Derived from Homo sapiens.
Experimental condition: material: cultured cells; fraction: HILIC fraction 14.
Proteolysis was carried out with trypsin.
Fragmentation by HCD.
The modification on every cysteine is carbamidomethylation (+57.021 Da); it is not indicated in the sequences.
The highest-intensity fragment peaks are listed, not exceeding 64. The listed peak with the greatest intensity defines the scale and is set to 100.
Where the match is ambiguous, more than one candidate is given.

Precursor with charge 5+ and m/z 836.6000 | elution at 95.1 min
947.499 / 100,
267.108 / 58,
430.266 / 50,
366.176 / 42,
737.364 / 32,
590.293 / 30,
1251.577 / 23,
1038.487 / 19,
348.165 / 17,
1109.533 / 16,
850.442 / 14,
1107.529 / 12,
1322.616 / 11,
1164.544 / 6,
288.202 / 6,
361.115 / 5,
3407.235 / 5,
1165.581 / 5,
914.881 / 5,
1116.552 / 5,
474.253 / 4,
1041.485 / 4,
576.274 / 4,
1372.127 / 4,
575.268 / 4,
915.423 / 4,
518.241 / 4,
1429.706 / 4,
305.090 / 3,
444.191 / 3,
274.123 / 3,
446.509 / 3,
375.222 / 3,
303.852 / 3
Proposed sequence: EHVIDAFRPDVTSSSFQRPVN(deam)DMNIASGCPLFCPVSK
Conf.: outside chance
Other possibilities: EHVIDAFRPDVTSSSFQRPVNDMN(deam)IASGCPLFCPVSK (outside chance); EHVIDAFRPDVTSSSFQ(deam)RPVNDMNIASGCPLFCPVSK (outside chance); EHVIDAFRPDVTSSSFQRPVNDMNIASGCPLFCPVSK selected as M+1 (outside chance)
Protein: TNF receptor-associated factor 2 (TRAF2, Q12933)
Location: 441-477
Taxon: Homo sapiens
Labelled peaks (best match):
430.266: y4
590.293: y5
737.364: y6
850.442: y7
947.499: y8
474.253: y8^2+
1107.529: y9
1164.544: y10
1251.577: y11
1322.616: y12
267.108: b2
366.176: b3
915.423: b24^3+
348.165: b3-18
576.274: b5-18
305.090: internal SGC
361.115: internal DMN
444.191: internal CPVS
518.241: internal CPLF